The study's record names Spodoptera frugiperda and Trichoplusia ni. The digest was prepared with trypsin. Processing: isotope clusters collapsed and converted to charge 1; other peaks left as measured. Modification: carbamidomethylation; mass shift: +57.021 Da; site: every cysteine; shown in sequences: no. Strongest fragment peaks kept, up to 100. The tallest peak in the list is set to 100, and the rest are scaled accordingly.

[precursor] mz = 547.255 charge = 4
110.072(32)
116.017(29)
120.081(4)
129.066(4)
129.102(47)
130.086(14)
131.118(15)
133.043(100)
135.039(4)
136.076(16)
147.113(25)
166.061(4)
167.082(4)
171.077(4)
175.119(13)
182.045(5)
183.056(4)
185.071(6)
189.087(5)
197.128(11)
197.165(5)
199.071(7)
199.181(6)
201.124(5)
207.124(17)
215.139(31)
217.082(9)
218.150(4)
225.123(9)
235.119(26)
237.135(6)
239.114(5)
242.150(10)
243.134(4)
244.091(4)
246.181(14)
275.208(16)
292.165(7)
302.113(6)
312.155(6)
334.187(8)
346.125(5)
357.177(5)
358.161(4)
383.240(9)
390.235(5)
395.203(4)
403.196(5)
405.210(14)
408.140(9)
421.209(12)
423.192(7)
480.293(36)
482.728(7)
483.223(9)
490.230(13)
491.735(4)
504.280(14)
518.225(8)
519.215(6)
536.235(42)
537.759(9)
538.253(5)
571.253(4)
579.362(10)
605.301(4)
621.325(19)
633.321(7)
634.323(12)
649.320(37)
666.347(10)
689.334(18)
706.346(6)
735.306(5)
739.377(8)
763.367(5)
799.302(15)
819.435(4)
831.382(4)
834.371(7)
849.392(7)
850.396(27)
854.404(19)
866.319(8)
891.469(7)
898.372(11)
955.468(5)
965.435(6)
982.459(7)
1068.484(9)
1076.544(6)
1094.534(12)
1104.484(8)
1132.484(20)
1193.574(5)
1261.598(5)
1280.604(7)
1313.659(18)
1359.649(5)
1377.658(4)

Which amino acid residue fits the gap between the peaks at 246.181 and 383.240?
Spacing 137.059 -> histidine (H), residue mass 137.059.

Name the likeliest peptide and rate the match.
1. KYEDICPSTHNM(ox)DVPHVK | 99%

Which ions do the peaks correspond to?
| m/z | ion |
|---|---|
| 110.072 | imm(H) |
| 129.102 | y1-H2O |
| 130.086 | y1-NH3 |
| 133.043 | imm(C(cam)) |
| 136.076 | imm(Y) |
| 147.113 | y1 |
| 246.181 | y2 |
| 292.165 | b2 |
| 312.155 | DVP internal |
| 334.187 | VPH internal |
| 358.161 | EDI internal |
| 383.240 | y3 |
| 403.196 | b3-H2O |
| 408.140 | YED internal |
| 421.209 | b3 |
| 480.293 | y4 |
| 518.225 | b4-H2O |
| 536.235 | b4 |
| 537.759 | y9-H2O++ |
| 538.253 | y9-NH3++ |
| 579.362 | y5 |
| 621.325 | a5 |
| 649.320 | b5 |
| 689.334 | y12++ |
| 891.469 | y8-CH4SO |
| 955.468 | y8 |
| 1193.574 | y10 |
| 1280.604 | y11 |
| 1313.659 | y12-CH4SO |
| 1359.649 | y12-H2O |
| 1377.658 | y12 |

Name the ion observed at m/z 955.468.
At m/z 955.468 the ion is y8, which denotes the last 8 residues (NMDVPHVK), charge 1+.

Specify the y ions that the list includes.
y1, y2, y3, y4, y5, y8, y10, y11 and y12.